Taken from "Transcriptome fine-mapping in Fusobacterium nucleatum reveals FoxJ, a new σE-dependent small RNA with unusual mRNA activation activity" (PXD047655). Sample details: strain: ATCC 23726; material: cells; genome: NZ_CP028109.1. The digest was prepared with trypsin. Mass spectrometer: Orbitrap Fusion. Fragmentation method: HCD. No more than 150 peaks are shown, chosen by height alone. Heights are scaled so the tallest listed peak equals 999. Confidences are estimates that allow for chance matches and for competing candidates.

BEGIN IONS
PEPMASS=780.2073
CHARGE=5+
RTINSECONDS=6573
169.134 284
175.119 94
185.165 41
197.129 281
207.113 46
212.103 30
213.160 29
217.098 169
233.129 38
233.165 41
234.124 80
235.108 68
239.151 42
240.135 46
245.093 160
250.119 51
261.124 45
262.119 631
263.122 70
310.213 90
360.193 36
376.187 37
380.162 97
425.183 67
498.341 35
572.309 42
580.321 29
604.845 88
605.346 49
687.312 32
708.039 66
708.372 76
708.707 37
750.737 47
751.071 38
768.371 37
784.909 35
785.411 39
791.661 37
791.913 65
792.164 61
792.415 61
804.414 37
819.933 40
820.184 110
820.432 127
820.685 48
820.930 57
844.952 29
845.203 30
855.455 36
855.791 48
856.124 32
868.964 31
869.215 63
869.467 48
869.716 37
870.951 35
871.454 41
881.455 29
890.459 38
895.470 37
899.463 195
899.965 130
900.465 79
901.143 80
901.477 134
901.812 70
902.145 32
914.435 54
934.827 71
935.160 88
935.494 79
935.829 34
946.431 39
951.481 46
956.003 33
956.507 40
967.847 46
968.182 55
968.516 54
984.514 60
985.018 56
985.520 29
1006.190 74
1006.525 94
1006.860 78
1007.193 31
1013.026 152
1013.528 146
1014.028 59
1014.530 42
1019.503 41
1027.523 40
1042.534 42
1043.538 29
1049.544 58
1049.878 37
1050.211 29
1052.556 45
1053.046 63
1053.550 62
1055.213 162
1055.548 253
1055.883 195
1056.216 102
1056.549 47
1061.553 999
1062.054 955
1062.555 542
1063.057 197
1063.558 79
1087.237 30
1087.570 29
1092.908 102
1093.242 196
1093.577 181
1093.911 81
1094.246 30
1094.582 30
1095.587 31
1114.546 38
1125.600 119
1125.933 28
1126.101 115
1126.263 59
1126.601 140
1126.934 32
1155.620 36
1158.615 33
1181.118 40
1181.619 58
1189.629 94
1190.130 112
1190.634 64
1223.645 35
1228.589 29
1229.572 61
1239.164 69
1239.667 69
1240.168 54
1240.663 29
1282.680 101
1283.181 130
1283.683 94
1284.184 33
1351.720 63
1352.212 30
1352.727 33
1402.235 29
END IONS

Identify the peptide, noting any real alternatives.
{"FNYPVIFDVTHSVQKPGGLGTATSGDREYVYPLLR": 0.99}

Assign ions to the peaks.
1061.553,y20++
1062.054,y20++ M+1
262.119,b2
1062.555,y20++ M+2
169.134,PV-CO internal
197.129,PV internal
1055.548,y29+++ M+1
1063.057,y20++ M+3
1093.242,y30+++ M+1
899.463,y16++
1055.883,y29+++ M+2
1093.577,y30+++ M+2
1055.213,y29+++
245.093,b2-NH3
1013.026,y19++
1013.528,y19++ M+1
1126.601,y21++ M+2
901.477,y25+++ M+1
899.965,y16++ M+1
1283.181,y24++ M+1
820.432,y14++
1125.600,y21++
1126.101,y21++ M+1
1190.130,y22++ M+1
1092.908,y30+++
1056.216,y29+++ M+3
1282.680,y24++
1189.629,y22++
175.119,y1
1283.683,y24++ M+2
1006.525,y28+++ M+1
310.213,PVI internal
935.160,y26+++ M+1
604.845,y9++
1093.911,y30+++ M+3
234.124,a2
901.143,y25+++
935.494,y26+++ M+2
900.465,y16++ M+2
1006.860,y28+++ M+2
708.372,y20+++ M+1
1006.190,y28+++
934.827,y26+++
263.122,b2 M+1
901.812,y25+++ M+2
1239.667,y23++ M+1
1239.164,y23++
425.183,b3
708.039,y20+++
1190.634,y22++ M+2
984.514,y18++
1014.028,y19++ M+2
1181.619,y22-NH3++ M+1
820.930,y14++ M+1
985.018,y18++ M+1
968.182,y27+++ M+1
1240.168,y23++ M+2
968.516,y27+++ M+2
605.346,y9++ M+1
855.791,y24+++ M+1
750.737,y21+++
967.847,y27+++
261.124,YP internal
1052.556,y20-H2O++
1014.530,y19++ M+3
572.309,PVIFD internal
185.165,VI-CO internal
871.454,y15++ M+1
956.507,y17++ M+1
1181.118,y22-NH3++
785.411,y13++ M+1
233.129,YP-CO internal
890.459,y16-H2O++
751.071,y21+++ M+1
708.707,y20+++ M+2
376.187,IFD internal
855.455,y24+++
360.193,YPV internal
784.909,y13++
870.951,y15++
498.341,y4
935.829,y26+++ M+3
1284.184,y24++ M+3
956.003,y17++
902.145,y25+++ M+3
856.124,y24+++ M+2
1007.193,y28+++ M+3
212.103,PGG internal
213.160,VI internal
881.455,b7
985.520,y18++ M+2
1240.663,y23++ M+3

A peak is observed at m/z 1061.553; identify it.
The annotation at m/z 1061.553 is y20++, which stands for the last 20 residues (PGGLGTATSGDREYVYPLLR), charge 2+.